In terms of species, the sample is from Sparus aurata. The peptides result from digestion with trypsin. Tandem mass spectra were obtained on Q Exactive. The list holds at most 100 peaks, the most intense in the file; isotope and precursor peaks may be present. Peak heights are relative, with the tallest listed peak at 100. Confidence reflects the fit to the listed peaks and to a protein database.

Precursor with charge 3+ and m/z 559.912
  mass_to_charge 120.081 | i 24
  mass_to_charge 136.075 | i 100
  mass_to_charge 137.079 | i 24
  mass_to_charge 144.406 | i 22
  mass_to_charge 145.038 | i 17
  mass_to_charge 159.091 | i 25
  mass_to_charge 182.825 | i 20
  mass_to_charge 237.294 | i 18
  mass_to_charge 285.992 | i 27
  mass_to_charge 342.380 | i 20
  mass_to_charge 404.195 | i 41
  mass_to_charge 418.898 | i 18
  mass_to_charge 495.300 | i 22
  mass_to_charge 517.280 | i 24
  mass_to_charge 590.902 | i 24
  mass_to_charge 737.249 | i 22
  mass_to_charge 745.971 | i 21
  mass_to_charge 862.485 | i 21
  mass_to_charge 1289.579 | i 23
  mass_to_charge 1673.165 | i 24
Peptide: YPEDHFNEEIPC[Carbamidomethyl]K
Probability: 60%
Interpreted peaks:
imm(F) 120.081
imm(Y) 136.075
imm(Y)+i 137.079
y3 404.195
y4 517.280